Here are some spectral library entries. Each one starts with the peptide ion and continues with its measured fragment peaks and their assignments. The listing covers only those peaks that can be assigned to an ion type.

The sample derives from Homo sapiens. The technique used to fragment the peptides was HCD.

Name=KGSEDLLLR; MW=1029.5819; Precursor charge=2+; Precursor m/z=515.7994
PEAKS
    158.094 : 39 "y1-17"
    169.098 : 70 "b2-17"
    175.120 : 232 "y1"
    186.125 : 85 "b2"
    271.178 : 18 "y2-17"
    288.204 : 39 "y2"
    384.265 : 15 "y3-17"
    401.290 : 49 "y3"
    499.219 : 18 "b5-18"
    500.204 : 22 "b5-17"
    506.795 : 44 "parent-18^2"
    507.292 : 80 "parent-17^2"
    629.401 : 168 "y5"
    743.398 : 53 "b7"
    758.443 : 77 "y6"
    845.477 : 276 "y7"
    856.485 : 41 "b8"
    884.488 : 55 "y8-18"
    902.500 : 999 "y8"
ID confidence: 0.99

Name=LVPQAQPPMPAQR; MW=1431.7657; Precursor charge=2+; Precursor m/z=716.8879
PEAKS
    101.071 : 60 "Imm-Q"
    104.053 : 32 "Imm-M"
    175.118 : 59 "y1"
    185.164 : 127 "a2"
    198.123 : 68 "internal PQ-28"
    200.102 : 60 "internal QA"
    213.159 : 46 "b2"
    226.118 : 373 "internal PQ"
    297.154 : 225 "internal PQA"
    398.708 : 49 "y7^2"
    425.212 : 283 "internal PQAQ"
    471.266 : 102 "y4"
    602.299 : 49 "y5"
    610.811 : 198 "y11^2"
    699.356 : 106 "y6"
    779.385 : 37 "y7-17"
    796.409 : 999 "y7"
    907.441 : 40 "y8-17"
    924.471 : 120 "y8"
    995.504 : 264 "y9"
    1220.618 : 126 "y11"
ID confidence: 0.99

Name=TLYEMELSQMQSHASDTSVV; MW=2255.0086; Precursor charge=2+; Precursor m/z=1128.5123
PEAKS
    136.076 : 828 "Imm-Y"
    187.108 : 179 "internal SV"
    187.145 : 939 "a2"
    215.139 : 999 "b2"
    261.091 : 300 "internal EM"
    293.113 : 862 "internal YE"
    378.203 : 427 "b3"
    424.153 : 310 "internal YEM"
    489.234 : 274 "b4-18"
    507.246 : 547 "b4"
    553.196 : 234 "internal YEME"
    638.287 : 232 "b5"
    749.314 : 415 "b6-18"
    767.329 : 613 "b6"
    815.390 : 202 "y8"
    862.405 : 181 "b7-18"
    880.413 : 226 "b7"
    902.418 : 227 "y9"
    1030.477 : 179 "y10"
    1161.525 : 356 "y11"
    1376.614 : 767 "y13"
    1489.695 : 360 "y14"
    1618.741 : 204 "y15"
ID confidence: 0.99

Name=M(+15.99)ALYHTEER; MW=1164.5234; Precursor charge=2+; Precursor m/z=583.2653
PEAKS
    110.071 : 165 "Imm-H"
    136.075 : 182 "Imm-Y"
    155.081 : 79 "b2-64"
    175.119 : 254 "y1"
    191.085 : 515 "a2"
    219.079 : 564 "b2"
    268.165 : 226 "b3-64"
    301.130 : 64 "internal YH"
    304.162 : 310 "y2"
    332.163 : 656 "b3"
    336.159 : 280 "y5^2"
    417.691 : 235 "y6^2"
    433.205 : 123 "y3"
    474.232 : 217 "y7^2"
    509.750 : 148 "y8^2"
    534.251 : 566 "y4"
    551.270 : 586 "parent-64^2"
    574.269 : 73 "parent-18^2"
    654.287 : 56 "y5-17"
    671.310 : 956 "y5"
    834.373 : 999 "y6"
    947.461 : 611 "y7"
    1018.498 : 145 "y8"
ID confidence: 0.99

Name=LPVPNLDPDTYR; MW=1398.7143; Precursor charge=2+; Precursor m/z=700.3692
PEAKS
    136.076 : 62 "Imm-Y"
    169.134 : 68 "internal PV-28"
    175.120 : 53 "y1"
    183.150 : 188 "a2"
    197.130 : 41 "internal PV"
    211.145 : 559 "b2"
    212.104 : 130 "internal PN"
    282.218 : 33 "a3"
    310.213 : 147 "b3"
    325.189 : 61 "internal PNL"
    439.233 : 239 "y3"
    440.213 : 227 "y7^2"
    545.765 : 581 "y9^2"
    651.312 : 945 "y5"
    749.420 : 56 "b7"
    766.342 : 134 "y6"
    879.426 : 104 "y7"
    1090.522 : 999 "y9"
    1189.585 : 47 "y10"
ID confidence: 0.99